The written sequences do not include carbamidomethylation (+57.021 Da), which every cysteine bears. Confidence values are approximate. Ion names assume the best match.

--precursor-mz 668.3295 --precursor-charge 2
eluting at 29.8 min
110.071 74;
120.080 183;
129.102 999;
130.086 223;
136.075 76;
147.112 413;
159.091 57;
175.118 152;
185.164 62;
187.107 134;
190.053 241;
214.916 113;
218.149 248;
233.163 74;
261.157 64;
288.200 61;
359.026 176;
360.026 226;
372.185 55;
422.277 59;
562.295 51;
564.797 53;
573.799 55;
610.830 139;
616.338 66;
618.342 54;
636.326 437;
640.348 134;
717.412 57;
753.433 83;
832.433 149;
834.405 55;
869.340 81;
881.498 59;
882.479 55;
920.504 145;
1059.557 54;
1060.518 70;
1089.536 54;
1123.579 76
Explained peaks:
y1 147.112
y2 218.149
y6 618.342
y7 717.412
y8 832.433
y11++ 573.799
b1 190.053
y1-H2O 129.102
y1-NH3 130.086
y11-H2O++ 564.797
precursor-CH4SO++ 636.326
ID: [+42.0106]-M[+15.9949]EGKDVTGIEAK
Estimated confidence: very strong, 99%
Bonds covered: 6 of 11
Source protein: Immunoglobulin-binding protein 1 (100123895, A0A7M7G8Z2)
Measured neutral mass: 1334.644 Da

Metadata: Taxon: Nasonia vitripennis. Digestion of the proteins employed trypsin. MS instrument: Q Exactive HF.